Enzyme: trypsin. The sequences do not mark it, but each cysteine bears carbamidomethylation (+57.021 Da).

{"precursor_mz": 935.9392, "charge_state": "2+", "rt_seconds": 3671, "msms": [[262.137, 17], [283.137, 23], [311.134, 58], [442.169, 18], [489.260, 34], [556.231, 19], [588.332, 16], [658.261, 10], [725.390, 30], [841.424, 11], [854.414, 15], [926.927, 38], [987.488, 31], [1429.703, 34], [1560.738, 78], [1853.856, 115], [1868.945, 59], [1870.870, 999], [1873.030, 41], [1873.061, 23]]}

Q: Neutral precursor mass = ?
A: It is 1869.864 Da, since (m/z − 1.00728) × 2 gives that value.

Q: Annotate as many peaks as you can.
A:
y2 262.14
b2 311.13
b3 442.17
y4 489.26
b4 556.23
y5 588.33
y6 725.39
y14^2+ 854.41
precursor-H2O^2+ 926.93
y8 987.49
y12 1429.70
y13 1560.74
precursor 1870.87

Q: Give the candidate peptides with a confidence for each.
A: YFMNTNLFDHVNIDK
Match confidence: firm
Close rivals: none

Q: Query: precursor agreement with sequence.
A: theoretical_mz=935.9433; error=-4.3 ppm.